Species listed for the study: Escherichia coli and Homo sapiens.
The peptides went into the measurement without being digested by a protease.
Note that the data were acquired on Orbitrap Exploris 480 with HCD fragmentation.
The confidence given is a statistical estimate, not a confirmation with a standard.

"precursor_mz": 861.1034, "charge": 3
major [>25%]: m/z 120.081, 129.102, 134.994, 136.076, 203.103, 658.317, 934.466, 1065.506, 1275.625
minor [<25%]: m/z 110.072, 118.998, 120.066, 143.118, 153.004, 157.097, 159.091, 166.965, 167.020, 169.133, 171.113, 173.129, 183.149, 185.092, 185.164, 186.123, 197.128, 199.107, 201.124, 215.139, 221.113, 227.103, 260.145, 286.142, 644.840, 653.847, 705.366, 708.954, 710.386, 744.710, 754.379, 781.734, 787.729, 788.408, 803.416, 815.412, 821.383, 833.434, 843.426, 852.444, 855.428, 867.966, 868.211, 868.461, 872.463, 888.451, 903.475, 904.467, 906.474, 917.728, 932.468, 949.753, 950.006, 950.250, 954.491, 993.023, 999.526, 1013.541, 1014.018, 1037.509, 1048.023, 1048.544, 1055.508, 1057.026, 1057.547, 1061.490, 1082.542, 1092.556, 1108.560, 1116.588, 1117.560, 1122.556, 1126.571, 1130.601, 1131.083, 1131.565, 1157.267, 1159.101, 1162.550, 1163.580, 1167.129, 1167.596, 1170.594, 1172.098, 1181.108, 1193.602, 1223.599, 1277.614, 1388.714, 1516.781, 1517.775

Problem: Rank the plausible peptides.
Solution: GRDLTDYLMKILTERGYSFTTT [0.99]

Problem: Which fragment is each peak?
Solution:
m/z 1065.506: b9
m/z 120.081: immonium F
m/z 136.076: immonium Y
m/z 934.466: b8
m/z 1275.625: y11
m/z 658.317: b6
m/z 203.103: y2-H2O
m/z 821.383: b7
m/z 1162.550: y10
m/z 1388.714: y12
m/z 653.847: b11++
m/z 221.113: y2
m/z 1172.098: b20-H2O++
m/z 1181.108: b20++
m/z 1048.544: b18-NH3++
m/z 1037.509: a9
m/z 1193.602: b10
m/z 1013.541: b17++
m/z 903.475: b15++
m/z 644.840: b11-H2O++
m/z 260.145: int(MK)
m/z 906.474: a8
m/z 1061.490: y9
m/z 710.386: b12++
m/z 120.066: y1
m/z 197.128: int(LT-H2O)
m/z 1517.775: y13 13C
m/z 855.428: precursor-NH3+++
m/z 1057.026: b18++
m/z 815.412: y14-H2O++
m/z 1516.781: y13
m/z 872.463: y15-NH3++
m/z 1048.023: b18-H2O++
m/z 215.139: int(LT)

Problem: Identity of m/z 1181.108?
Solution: The ion at m/z 1181.108 is b20++, corresponding to the first 20 residues (GRDLTDYLMKILTERGYSFT), charge 2+.